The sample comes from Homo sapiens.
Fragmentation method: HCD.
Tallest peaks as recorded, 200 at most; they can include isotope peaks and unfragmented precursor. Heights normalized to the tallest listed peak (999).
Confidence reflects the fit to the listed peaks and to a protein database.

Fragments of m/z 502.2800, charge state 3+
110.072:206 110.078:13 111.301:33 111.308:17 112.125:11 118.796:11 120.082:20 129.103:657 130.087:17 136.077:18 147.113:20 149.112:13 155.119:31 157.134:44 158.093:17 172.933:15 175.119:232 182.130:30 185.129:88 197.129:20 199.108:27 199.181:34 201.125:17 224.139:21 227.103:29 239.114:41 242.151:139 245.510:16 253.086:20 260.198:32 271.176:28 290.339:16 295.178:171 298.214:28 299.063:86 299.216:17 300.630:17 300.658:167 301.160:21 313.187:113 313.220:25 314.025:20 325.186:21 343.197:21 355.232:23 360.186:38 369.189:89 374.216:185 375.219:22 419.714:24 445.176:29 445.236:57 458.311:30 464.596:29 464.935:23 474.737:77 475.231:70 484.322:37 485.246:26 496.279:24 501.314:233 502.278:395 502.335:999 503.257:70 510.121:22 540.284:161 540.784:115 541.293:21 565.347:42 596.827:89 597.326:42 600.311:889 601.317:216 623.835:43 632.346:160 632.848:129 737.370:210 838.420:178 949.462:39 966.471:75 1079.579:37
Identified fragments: 110.072 H immonium; 157.134 internal AL-CO; 158.093 y1-NH3; 175.119 y1; 185.129 internal AL; 199.108 internal PE-CO; 224.139 b2-H2O; 227.103 internal PE; 239.114 internal TH; 242.151 b2; 295.178 b3-H2O; 298.214 internal ALL; 300.658 y5²⁺; 301.160 y5²⁺ iso1; 313.187 b3; 325.186 internal LQT-H2O; 343.197 internal LQT; 360.186 y6-H2O²⁺; 369.189 y6²⁺; 374.216 y3; 375.219 y3 iso1; 419.714 y7²⁺; 464.596 y12³⁺; 474.737 y8-H2O²⁺; 475.231 y8-NH3²⁺; 485.246 y4-H2O; 496.279 parent-H2O³⁺; 502.278 parent³⁺; 540.284 y9²⁺; 540.784 y9²⁺ iso1; 596.827 y10²⁺; 597.326 y10²⁺ iso1; 600.311 y5; 601.317 y5 iso1; 623.835 y11-NH3²⁺; 632.346 y11²⁺; 632.848 y11²⁺ iso1; 737.370 y6; 838.420 y7; 966.471 y8
Peptide call: [+42.0106]-AKALLQTHPEAQR 0.98
Elemental formula: C65H109N21O20; Backbone bonds with an ion: 10 of 12; Precursor neutral mass: 1503.818 Da